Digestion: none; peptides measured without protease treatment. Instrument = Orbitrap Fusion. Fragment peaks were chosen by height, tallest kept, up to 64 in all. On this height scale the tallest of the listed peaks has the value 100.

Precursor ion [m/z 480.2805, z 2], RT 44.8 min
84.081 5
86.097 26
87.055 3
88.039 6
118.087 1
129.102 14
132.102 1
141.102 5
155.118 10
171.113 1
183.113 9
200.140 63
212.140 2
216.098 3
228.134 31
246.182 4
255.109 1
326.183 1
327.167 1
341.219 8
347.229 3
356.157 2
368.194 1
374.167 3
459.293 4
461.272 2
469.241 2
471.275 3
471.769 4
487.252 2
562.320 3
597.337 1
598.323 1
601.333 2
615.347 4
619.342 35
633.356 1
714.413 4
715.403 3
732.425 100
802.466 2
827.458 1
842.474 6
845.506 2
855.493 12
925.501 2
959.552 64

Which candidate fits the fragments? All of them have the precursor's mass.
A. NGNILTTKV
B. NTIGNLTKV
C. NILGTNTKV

C, peptide NILGTNTKV. For the b and y ions, the match counts are 5 for A, 6 for B and 11 for C.

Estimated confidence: 99%
Fragment assignments:
118.087 y1
246.182 y2
347.229 y3
461.272 y4
562.320 y5
619.342 y6
732.425 y7
845.506 y8
228.134 b2
341.219 b3
842.474 b8
601.333 y6-H2O
714.413 y7-H2O
715.403 y7-NH3
87.055 a1
200.140 a2
471.275 precursor-H2O++
471.769 precursor-NH3++
959.552 precursor
171.113 int(LG)
216.098 int(TN)
374.167 int(GTNT)
84.081 imm K-NH3
86.097 imm L/I